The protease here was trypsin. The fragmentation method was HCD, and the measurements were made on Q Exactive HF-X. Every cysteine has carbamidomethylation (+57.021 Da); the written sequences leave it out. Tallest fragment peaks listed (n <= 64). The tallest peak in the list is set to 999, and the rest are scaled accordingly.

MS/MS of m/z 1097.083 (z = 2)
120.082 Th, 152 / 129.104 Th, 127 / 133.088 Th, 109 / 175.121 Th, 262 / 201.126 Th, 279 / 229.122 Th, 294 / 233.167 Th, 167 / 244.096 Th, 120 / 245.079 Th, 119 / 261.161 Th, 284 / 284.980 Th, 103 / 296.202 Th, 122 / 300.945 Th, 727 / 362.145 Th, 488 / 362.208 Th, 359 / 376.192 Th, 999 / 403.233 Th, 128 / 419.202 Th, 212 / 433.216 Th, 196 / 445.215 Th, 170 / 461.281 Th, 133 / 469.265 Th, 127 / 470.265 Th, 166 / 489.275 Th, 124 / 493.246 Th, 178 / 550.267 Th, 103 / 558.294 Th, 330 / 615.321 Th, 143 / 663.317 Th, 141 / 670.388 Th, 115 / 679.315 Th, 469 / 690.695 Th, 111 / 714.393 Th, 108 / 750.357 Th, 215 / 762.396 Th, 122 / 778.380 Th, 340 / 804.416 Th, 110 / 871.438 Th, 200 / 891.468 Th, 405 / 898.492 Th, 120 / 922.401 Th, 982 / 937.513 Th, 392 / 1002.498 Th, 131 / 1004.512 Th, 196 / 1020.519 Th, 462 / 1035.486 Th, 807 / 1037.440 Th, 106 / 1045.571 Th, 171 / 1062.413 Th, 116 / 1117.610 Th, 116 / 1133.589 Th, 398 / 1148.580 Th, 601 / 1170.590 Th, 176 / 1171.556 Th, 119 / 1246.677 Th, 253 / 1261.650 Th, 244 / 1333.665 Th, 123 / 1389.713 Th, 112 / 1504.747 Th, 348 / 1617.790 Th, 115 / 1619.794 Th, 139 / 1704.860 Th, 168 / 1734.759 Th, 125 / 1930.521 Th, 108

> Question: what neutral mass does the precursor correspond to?
A neutral mass of 2192.151 Da follows from (m/z − 1.00728) × 2.

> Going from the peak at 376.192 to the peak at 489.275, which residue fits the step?
The interval measures 113.083 and matches leucine or isoleucine (L/I), residue mass 113.084.

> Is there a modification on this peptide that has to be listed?
No, none to report.

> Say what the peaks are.
y3 +TNK 362.208; y4 +M 493.246; y6 +EQ 750.357; y8 +GD 922.401; y9 +L 1035.486; y10 +I 1148.580; y11 +L 1261.650; y12 +Q 1389.713; y13 +D 1504.747; y14 +L 1617.790; y15 +S 1704.860; b2 +LF 261.161; b3 +D 376.192; b4 +I 489.275; b7 +SLD 804.416; b9 +QL 1045.571; y1-H2O 129.104; b5-H2O 558.294; a2 233.167; a4 461.281; internal IS 201.126; internal DI 229.122; internal DQ 244.096; internal DE 245.079; internal LDQL 470.265; F immonium 120.082

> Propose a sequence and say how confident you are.
LFDISLDQLILGDEQMTNK
How sure: 0.90
Next best: n/a
Probable co-eluting peptide: VDM[Oxidation]VDDEELLELVEM[Oxidation]EVR (2+, m/z 1098.02): y1 175.121; y3 403.233; y4 550.267; y5 679.315; y6 778.380; y7 891.468; y9 1133.589; y10 1246.677; y13 1619.794